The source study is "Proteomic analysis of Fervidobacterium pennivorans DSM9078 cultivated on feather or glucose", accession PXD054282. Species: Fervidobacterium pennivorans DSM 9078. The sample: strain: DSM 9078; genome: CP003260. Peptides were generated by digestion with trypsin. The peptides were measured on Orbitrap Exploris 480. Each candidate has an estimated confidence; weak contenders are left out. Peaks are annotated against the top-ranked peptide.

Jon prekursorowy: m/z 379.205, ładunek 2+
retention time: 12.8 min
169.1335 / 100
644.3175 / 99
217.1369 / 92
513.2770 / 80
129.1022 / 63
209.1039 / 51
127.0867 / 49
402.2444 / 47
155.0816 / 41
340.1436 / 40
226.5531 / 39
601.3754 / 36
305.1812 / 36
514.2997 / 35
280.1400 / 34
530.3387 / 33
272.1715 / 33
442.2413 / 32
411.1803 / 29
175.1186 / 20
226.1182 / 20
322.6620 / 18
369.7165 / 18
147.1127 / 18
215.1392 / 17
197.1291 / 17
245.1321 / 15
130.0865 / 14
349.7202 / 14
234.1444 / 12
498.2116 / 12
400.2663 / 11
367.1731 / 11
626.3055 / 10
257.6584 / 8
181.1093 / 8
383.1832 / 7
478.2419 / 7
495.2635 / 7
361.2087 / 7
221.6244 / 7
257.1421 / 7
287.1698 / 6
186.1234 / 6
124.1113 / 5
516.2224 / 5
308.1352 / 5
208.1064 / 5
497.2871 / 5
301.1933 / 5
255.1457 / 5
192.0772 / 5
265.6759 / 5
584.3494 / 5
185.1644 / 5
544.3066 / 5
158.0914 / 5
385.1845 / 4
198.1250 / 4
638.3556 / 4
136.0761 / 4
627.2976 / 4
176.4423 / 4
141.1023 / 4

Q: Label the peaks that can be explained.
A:
  644.3175 y6
  217.1369 a2
  513.2770 y5
  129.1022 y1-H2O
  340.1436 MAH internal
  305.1812 y3
  280.1400 AHA internal
  442.2413 y4
  411.1803 MAHA internal
  322.6620 y6(2+)
  147.1127 y1
  245.1321 b2
  130.0865 y1-NH3
  234.1444 y2
  367.1731 AHAS internal
  626.3055 y6-H2O
  495.2635 y5-H2O
  221.6244 y4(2+)
  257.1421 y5(2+)
  287.1698 y3-H2O

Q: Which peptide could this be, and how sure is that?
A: IMAHASK
ID confidence: 99%

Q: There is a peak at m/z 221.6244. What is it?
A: Identity of m/z 221.6244: y4(2+) - the last 4 residues (HASK), charge 2+.

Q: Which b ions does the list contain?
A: b2.

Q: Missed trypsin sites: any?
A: No.

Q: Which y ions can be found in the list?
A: y1, y2, y3, y4, y5 and y6.